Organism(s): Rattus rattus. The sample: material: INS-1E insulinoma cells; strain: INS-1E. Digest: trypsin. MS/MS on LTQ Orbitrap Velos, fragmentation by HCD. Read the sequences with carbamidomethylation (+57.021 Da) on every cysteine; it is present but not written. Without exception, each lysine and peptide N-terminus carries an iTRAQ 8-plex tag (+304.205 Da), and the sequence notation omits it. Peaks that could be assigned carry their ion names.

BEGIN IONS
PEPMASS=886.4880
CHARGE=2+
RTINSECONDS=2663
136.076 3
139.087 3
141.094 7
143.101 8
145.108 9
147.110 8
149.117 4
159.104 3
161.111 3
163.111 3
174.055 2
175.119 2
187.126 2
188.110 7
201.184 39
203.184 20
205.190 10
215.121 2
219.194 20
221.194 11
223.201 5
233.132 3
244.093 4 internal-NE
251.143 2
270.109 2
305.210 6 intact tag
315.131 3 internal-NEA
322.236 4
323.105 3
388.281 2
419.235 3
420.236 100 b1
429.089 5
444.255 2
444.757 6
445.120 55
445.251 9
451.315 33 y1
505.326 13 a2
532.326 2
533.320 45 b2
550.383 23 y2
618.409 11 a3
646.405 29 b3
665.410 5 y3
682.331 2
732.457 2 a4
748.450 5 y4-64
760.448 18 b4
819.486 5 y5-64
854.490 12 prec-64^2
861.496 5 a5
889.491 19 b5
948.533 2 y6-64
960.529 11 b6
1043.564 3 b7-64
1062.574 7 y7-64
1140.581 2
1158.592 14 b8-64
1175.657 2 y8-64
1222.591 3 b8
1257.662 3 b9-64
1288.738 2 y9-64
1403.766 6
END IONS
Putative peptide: DLINEAM(+15.99)DVK
ID confidence: 0.99
Mods: oxidation on M7
Molecular formula: C62[13C]14H130N18[15N]2O25S
Calculated mass: 1770.9647 Da
Precursor mass error: -1.8 ppm
Matched intensity: 58%
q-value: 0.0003
Protein: non-specific serine/threonine protein kinase (Stk4, A0A8I5Y708)
Order taken from the database: none